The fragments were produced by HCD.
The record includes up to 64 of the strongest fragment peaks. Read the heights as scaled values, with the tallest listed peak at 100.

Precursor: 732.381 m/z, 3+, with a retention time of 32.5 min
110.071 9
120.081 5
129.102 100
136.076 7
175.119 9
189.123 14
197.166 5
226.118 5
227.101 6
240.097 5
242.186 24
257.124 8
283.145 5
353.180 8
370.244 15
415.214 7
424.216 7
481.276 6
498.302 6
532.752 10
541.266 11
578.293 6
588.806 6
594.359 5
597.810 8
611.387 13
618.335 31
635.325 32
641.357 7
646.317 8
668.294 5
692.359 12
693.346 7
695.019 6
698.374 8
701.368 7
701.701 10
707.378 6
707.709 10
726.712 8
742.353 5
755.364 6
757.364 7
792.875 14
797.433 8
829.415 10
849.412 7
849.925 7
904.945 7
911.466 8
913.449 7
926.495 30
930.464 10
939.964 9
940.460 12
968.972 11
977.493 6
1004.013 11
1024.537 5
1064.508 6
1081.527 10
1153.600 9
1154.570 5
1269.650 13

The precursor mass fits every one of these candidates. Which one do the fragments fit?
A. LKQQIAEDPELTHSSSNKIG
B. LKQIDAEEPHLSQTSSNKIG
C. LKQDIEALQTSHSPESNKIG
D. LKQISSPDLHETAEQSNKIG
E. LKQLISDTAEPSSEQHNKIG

A, i.e. LKQQIAEDPELTHSSSNKIG.

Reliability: 99%
Explained peaks:
189.123 → y2
692.359 → y7
829.415 → y8
415.214 → y8^2
930.464 → y9
1269.650 → y12
635.325 → y12^2
757.364 → y14^2
792.875 → y15^2
849.412 → y16^2
913.449 → y17^2
242.186 → b2
370.244 → b3
498.302 → b4
611.387 → b5
926.495 → b8
939.964 → b17^2
1004.013 → b18^2
1154.570 → y11-H2O
904.945 → y17-NH3^2
968.972 → y18-NH3^2
481.276 → b4-NH3
594.359 → b5-NH3
726.712 → p-NH3^3
227.101 → int. PE
257.124 → int. QQ
578.293 → int. PELTH
110.071 → imm H
940.460 → b17^2 iso1